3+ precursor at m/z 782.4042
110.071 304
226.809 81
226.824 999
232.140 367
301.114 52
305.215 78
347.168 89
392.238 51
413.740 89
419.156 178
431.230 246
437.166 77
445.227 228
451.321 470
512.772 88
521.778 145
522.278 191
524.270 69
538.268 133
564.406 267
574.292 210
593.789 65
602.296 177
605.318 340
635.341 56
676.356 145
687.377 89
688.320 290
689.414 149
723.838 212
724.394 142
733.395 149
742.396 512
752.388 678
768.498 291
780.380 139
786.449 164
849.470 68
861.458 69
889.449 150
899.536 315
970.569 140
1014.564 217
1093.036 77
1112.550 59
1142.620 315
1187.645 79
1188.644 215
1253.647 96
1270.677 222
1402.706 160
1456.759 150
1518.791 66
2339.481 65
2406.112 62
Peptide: (tmtpro)-GENFHWQGDALVIGIGN(deam)GR
Certainty: 0.99
Molecular formula: C98[13C]7H158N28[15N]2O31 | Error: +1.0 ppm | Measured neutral mass: 2344.191 Da
Marked peaks: b4+ at 752.39, y2+ at 232.14, b3+ at 605.32, y9+ at 899.54, y12+ at 1142.62, H immonium at 110.07, b9++ at 688.32, b5++ at 445.23, y13+ at 1270.68, b10++ at 723.84, y6+ at 574.29, b7++ at 602.30, y8+ at 786.45, y14+ at 1456.76, b5+ at 889.45, a4+ at 724.39, y10+ at 970.57, b11++ at 780.38, b6++ at 538.27, y13-NH3+ at 1253.65, y7+ at 687.38, y3+ at 347.17, tag ion at 305.22, a5+ at 861.46, b7-NH3++ at 593.79, internal QGD at 301.11

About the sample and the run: Cleaved with trypsin. The measurements were made on Orbitrap Fusion Lumos.